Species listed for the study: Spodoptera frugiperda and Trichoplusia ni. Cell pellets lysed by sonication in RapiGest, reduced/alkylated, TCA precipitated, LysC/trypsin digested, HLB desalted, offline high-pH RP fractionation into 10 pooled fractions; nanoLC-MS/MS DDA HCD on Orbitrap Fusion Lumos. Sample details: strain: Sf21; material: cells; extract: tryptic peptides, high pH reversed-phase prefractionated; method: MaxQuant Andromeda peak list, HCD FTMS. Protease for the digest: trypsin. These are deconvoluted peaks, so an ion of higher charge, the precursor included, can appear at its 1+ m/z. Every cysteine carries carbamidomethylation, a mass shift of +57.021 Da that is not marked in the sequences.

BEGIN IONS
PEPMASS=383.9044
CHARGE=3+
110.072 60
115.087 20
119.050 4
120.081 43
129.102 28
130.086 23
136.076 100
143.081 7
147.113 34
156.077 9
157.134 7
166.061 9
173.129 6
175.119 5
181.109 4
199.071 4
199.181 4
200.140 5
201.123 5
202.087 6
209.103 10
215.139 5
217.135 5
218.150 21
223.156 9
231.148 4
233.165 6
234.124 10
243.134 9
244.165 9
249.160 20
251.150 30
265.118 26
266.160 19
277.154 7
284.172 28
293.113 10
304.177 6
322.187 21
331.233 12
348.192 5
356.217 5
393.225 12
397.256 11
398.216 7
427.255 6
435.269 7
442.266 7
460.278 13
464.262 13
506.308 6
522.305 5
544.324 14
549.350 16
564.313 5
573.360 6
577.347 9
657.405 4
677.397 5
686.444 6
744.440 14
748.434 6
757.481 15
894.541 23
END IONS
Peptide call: AALHALIELAK (0.99)
Precursor error: -0.3 ppm | Explained intensity: 43% | Backbone bonds with an ion: 9 of 10 | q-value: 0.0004 | Measured neutral mass: 1148.691 Da | Order not fixed by the main ion series: none
Matched peaks:
- 110.072: imm(H)
- 115.087: a2
- 129.102: y1-H2O
- 130.086: y1-NH3
- 143.081: b2
- 147.113: y1
- 200.140: y2-H2O
- 201.123: y2-NH3
- 218.150: y2
- 322.187: int. ALH
- 331.233: y3
- 356.217: int. LIE
- 393.225: b4
- 427.255: int. ALIE
- 435.269: int. LHAL
- 442.266: y4-H2O
- 460.278: y4
- 464.262: b5
- 549.350: a6
- 573.360: y5
- 577.347: b6
- 686.444: y6
- 757.481: y7
- 894.541: y8